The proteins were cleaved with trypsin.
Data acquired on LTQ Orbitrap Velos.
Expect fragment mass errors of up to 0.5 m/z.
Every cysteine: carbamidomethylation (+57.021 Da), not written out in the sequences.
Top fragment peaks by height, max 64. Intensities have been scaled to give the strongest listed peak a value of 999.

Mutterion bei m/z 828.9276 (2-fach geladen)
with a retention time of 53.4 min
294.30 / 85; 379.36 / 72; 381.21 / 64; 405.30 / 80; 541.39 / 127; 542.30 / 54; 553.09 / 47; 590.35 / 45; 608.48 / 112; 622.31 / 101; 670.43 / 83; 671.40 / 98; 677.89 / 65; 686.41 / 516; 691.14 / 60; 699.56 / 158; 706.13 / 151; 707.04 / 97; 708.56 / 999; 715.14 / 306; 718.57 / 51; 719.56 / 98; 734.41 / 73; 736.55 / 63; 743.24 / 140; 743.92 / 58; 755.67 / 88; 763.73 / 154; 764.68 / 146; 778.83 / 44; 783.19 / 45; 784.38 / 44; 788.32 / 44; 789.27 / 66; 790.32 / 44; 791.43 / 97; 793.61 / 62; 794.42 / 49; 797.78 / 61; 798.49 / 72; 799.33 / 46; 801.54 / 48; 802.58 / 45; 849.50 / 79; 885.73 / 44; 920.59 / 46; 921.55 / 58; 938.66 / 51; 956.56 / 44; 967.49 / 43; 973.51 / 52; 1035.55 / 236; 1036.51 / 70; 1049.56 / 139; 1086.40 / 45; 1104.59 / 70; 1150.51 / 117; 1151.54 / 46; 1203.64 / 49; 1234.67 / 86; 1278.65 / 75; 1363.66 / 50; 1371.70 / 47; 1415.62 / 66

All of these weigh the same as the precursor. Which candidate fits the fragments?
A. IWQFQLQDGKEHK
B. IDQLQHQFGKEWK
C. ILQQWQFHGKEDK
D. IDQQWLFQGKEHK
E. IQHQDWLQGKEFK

E, i.e. IQHQDWLQGKEFK. Ion types: b and y; matched: 2 for A, 4 for B, 3 for C, 5 for D and 16 for E.

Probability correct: 0.99
Peak annotations: y(2) 294.30, y(5) 608.48, y(6) 736.55, y(7) 849.50, y(8) 1035.55, y(9) 1150.51, y(10) 1278.65, y(11) 1415.62, y(11)²⁺ 708.56, b(3) 379.36, b(5) 622.31, b(7) 921.55, b(8) 1049.56, b(10) 1234.67, b(11) 1363.66, y(5)-H2O 590.35, y(11)-H2O²⁺ 699.56, b(6)-NH3 791.43, y(8) iso1 1036.51, y(9) iso1 1151.54